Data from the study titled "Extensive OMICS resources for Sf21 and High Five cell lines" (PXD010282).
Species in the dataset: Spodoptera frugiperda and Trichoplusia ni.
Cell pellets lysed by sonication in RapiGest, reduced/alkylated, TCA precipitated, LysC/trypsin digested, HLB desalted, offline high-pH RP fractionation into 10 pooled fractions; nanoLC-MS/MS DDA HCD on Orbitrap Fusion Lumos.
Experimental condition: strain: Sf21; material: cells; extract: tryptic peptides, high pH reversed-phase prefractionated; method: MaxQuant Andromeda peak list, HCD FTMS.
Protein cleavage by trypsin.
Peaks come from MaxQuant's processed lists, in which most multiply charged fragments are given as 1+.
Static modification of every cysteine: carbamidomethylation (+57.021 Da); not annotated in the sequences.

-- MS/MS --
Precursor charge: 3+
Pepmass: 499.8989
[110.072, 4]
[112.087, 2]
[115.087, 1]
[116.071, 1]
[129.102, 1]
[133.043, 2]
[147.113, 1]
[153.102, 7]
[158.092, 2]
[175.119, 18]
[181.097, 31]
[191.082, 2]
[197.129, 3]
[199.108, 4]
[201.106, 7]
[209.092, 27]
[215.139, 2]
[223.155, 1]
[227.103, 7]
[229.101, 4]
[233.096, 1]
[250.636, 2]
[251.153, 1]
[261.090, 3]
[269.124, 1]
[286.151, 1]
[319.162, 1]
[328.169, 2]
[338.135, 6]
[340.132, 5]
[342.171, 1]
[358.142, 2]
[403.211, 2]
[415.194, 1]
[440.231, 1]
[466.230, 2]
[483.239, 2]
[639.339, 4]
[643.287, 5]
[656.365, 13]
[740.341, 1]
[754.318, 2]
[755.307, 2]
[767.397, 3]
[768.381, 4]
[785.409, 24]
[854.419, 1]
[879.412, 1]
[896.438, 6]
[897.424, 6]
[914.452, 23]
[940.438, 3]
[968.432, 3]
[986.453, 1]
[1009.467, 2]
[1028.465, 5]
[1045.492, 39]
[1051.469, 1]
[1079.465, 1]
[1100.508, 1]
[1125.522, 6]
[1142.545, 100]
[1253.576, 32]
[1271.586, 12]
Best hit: EPEPMEERPPMR (99%)
PTMs: none
Elemental formula: C62H100N18O21S2
Calculated monoisotopic mass: 1496.6752 Da
Error: -0.2 ppm
Bond coverage: 9 of 11
Source protein: Plasminogen activator inhibitor 1 RNA-binding protein (LOC118266810, A0A2H1WD76)
Protein positions: 360-371
Stretches of unproven order: E1-P2, P10-M11
Peaks accounted for: 175.119 (y(1)+), 403.211 (y(3)+), 250.636 (y(4)++), 656.365 (y(5)+), 785.409 (y(6)+), 914.452 (y(7)+), 1045.492 (y(8)+), 1142.545 (y(9)+), 1271.586 (y(10)+), 227.103 (b(2)+), 158.092 (y(1)-NH3+), 483.239 (y(4)-NH3+), 639.339 (y(5)-NH3+), 767.397 (y(6)-H2O+), 768.381 (y(6)-NH3+), 896.438 (y(7)-H2O+), 897.424 (y(7)-NH3+), 1028.465 (y(8)-NH3+), 1125.522 (y(9)-NH3+), 1253.576 (y(10)-H2O+), 209.092 (b(2)-H2O+), 338.135 (b(3)-H2O+), 199.108 (a(2)+), 201.106 (int PM-CO), 229.101 (int PM), 233.096 (int ME-CO), 261.090 (int ME), 286.151 (int ER), 340.132 (int EPM-H2O), 358.142 (int EPM), 415.194 (int EER), 643.287 (int PMEER), 740.341 (int PMEERP), 112.087 (immonium R-NH3)